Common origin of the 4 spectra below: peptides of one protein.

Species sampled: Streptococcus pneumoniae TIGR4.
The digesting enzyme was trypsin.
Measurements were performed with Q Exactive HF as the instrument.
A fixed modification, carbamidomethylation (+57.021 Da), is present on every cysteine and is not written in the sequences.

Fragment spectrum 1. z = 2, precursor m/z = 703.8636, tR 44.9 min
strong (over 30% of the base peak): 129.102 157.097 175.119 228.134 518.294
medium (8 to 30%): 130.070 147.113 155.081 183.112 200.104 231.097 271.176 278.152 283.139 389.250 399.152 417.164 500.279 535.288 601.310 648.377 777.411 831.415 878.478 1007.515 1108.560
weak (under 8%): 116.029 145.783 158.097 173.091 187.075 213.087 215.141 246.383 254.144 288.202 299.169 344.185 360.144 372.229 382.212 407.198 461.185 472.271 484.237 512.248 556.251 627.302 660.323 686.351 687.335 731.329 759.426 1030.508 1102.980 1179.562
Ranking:
* VGAATETELKEMK (99%)
What each peak is: 228.134 is b(3)+; 157.097 is b(2)+; 129.102 is a(2)+; 878.478 is y(7)+; 271.176 is a(4)+; 535.288 is y(4)+; 1108.560 is y(9)+; 278.152 is y(2)+; 1007.515 is y(8)+; 147.113 is y(1)+; 648.377 is y(5)+; 200.104 is int. GAA; 777.411 is y(6)+; 299.169 is b(4)+; 382.212 is b(5)-H2O+; 407.198 is y(3)+; 461.185 is int. TETE

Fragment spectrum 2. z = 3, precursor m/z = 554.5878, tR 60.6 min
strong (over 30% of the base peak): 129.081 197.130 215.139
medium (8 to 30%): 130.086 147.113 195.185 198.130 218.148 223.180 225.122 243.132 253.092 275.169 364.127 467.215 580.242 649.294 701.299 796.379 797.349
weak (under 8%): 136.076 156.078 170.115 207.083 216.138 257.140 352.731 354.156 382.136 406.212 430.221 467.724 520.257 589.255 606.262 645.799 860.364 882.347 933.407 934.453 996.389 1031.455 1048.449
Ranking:
* EIELEDHFENMGAK (99%)
What each peak is: 215.139 is a(2)+; 796.379 is y(7)+; 147.113 is y(1)+; 225.122 is b(2)-H2O+; 649.294 is y(6)+; 275.169 is y(3)+; 130.086 is y(1)-NH3+; 467.215 is y(8)++; 243.132 is b(2)+; 580.242 is y(10)-H2O++; 364.127 is int. EDH-H2O; 701.299 is y(12)-H2O++; 253.092 is int. DH; 218.148 is y(2)+; 406.212 is y(4)+; 520.257 is y(5)+; 645.799 is y(11)++; 589.255 is y(10)++; 382.136 is int. EDH; 933.407 is y(8)+; 1048.449 is y(9)+

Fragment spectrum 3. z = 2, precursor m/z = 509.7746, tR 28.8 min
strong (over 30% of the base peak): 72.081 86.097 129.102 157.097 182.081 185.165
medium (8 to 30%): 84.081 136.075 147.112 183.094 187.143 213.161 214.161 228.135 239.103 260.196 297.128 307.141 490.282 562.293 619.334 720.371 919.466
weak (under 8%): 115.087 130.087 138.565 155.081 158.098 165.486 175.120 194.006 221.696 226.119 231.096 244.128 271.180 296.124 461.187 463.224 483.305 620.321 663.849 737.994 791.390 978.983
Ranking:
* VGAATETELK (99%)
What each peak is: 72.081 is immonium V; 157.097 is b(2)+; 86.097 is immonium L/I; 129.102 is a(2)+; 228.135 is b(3)+; 260.196 is y(2)+; 720.371 is y(6)+; 490.282 is y(4)+; 147.112 is y(1)+; 84.081 is immonium K-NH3; 919.466 is y(9)+; 619.334 is y(5)+; 231.096 is int. TE; 130.087 is y(1)-NH3+; 226.119 is int. AAT-H2O; 461.187 is int. TETE; 244.128 is int. AAT

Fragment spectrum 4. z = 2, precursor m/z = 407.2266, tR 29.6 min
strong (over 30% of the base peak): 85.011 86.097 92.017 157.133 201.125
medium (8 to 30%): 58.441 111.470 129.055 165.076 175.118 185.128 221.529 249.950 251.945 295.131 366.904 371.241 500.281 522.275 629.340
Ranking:
* ALEEPVR (99%)
What each peak is: 157.133 is a(2)+; 86.097 is immonium L/I; 371.241 is y(3)+; 175.118 is y(1)+; 500.281 is y(4)+; 185.128 is b(2)+

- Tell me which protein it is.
  Chaperonin GroEL (groEL, P0A335).

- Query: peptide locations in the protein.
  EIELEDHFENMGAK (58-71), VGAATETELK (379-388), VGAATETELKEMK (379-391), ALEEPVR (443-449).

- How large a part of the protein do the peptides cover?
  34 of 540 amino acid residues (6%).